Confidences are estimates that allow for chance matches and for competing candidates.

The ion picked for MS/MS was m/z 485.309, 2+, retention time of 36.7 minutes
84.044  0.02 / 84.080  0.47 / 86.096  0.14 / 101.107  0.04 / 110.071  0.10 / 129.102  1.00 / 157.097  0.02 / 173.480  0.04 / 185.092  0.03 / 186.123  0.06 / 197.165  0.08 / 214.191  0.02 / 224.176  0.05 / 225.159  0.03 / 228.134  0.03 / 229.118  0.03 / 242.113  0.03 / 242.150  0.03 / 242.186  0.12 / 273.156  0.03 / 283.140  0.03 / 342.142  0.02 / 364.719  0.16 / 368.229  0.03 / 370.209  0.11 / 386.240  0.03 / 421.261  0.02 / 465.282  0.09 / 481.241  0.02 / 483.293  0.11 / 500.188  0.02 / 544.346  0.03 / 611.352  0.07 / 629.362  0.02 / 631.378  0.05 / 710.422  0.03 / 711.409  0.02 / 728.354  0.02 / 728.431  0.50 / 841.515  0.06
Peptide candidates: {"KLPSGKLQV": "probable"}
Intensity explained: 63%; Bonds covered: 5 of 8; Observed mass: 968.603 Da; Order not fixed by the main ion series: K6-V9
Identified fragments: imm(Q-NH3) at 84.04 | imm(K-NH3) at 84.08 | imm(L/I) at 86.10 | a1 at 101.11 | int PS-CO at 157.10 | int PS at 185.09 | int GK at 186.12 | a2 at 214.19 | b2-H2O at 224.18 | b2-NH3 at 225.16 | y2-H2O at 228.13 | y2-NH3 at 229.12 | int PSG at 242.11 | b5 2+ at 242.15 | b2 at 242.19 | int SGK at 273.16 | y7 2+ at 364.72 | int PSGK at 370.21 | int SGKL at 386.24 | y8 2+ at 421.26 | b5-H2O at 465.28 | b5 at 483.29 | y5 at 544.35 | int PSGKLQ at 611.35 | y6 at 631.38 | y7-H2O at 710.42 | y7-NH3 at 711.41 | y7 at 728.43 | y8 at 841.52

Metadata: The analysed material came from Homo sapiens. Peptides analyzed as is, no protease digest. Instrument: Orbitrap Fusion, HCD.